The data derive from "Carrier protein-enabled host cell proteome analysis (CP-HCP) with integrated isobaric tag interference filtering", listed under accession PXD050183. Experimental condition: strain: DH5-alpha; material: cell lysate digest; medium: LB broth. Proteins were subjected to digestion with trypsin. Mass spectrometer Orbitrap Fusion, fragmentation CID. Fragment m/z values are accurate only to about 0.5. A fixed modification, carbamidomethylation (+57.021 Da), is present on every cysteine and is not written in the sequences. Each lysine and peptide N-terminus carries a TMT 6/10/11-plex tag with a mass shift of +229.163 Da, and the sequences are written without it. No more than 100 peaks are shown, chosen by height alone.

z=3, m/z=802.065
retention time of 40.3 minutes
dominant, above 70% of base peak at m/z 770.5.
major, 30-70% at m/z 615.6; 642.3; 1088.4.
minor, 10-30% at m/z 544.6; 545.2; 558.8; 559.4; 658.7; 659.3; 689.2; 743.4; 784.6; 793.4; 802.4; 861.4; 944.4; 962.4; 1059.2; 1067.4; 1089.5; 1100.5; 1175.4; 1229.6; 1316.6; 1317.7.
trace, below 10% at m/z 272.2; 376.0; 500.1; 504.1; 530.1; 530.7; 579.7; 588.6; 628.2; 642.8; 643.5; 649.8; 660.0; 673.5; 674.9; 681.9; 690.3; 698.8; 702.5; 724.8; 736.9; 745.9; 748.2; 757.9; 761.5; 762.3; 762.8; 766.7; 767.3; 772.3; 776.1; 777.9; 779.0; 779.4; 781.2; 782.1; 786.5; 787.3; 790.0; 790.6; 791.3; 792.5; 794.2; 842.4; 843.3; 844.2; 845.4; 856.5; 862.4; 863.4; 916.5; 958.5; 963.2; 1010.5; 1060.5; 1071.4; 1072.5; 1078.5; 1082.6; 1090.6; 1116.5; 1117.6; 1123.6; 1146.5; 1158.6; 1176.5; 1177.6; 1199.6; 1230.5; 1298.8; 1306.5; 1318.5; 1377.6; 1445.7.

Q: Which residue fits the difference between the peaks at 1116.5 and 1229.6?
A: The interval measures 113.1 and matches leucine or isoleucine (L/I), residue mass 113.1.

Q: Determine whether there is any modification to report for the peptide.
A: No.

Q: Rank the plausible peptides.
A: MEQAIADAGLSPEAYQNNPR
ID confidence: confident
Other candidates: n/a

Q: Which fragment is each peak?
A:
mz,ion
272.2,y2+
500.1,y4+
544.6,y9++
558.8,b9++
588.6,y10++
615.6,b10++
628.2,y5+
658.7,b11++
689.2,b4+
690.3,b4+ 13C
791.3,y6+
792.5,y6+ 13C
793.4,y15-NH3++ or y15-H2O++
1067.4,b18++
1071.4,y9-NH3+
1088.4,y9+
1089.5,y9+ 13C
1116.5,b9+
1117.6,b9+ 13C
1175.4,y10+
1176.5,y10+ 13C
1229.6,b10+
1230.5,b10+ 13C
1316.6,b11+